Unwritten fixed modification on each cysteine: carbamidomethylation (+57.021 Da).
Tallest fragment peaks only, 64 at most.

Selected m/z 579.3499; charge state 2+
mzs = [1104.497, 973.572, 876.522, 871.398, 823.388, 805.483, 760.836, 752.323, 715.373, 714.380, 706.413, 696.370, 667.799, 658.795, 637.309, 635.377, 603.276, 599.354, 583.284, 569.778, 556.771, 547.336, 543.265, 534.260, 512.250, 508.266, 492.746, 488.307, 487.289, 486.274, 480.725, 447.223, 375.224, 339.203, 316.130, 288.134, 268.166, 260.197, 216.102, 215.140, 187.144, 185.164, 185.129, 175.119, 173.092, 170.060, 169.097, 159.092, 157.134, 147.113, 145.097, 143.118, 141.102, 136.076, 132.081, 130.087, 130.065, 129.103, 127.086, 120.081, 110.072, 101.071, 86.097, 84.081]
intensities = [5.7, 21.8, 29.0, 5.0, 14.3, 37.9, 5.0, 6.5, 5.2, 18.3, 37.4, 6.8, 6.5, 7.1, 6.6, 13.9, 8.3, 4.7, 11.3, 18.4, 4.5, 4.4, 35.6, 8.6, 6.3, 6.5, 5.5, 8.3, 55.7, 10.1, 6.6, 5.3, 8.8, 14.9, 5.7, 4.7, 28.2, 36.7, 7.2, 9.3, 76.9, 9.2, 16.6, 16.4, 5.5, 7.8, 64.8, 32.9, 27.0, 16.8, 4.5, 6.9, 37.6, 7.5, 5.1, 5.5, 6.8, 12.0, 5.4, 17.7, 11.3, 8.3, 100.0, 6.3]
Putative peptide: LAPAVAFIDLK - firm, 99%
Modified residues: none | Elemental formula: C56H92N12O14 | Calculated monoisotopic mass: 1156.6856 Da | Error: -0.3 ppm | Matched intensity: 59% | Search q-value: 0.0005 | Precursor neutral mass: 1156.685 Da
Fragment ions:
immonium K-NH3	84.081
immonium L/I	86.097
immonium F	120.081
y1-H2O	129.103
y1-NH3	130.087
AP-CO internal	141.102
y1	147.113
a2	157.134
AP internal	169.097
b2	185.129
y2	260.197
PAV internal	268.166
APAV internal	339.203
y3	375.224
AFID internal	447.223
PAVAF internal	486.274
y9++	487.289
y4	488.307
PAVAFI internal	599.354
y5	635.377
y6	706.413
y7	805.483
y8	876.522
y9	973.572

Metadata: The origin of the sample is Methylocystis hydrogenophila. Sample details: strain: SC2; material: cells. Proteolysis: trypsin. Note that the instrument was Q Exactive.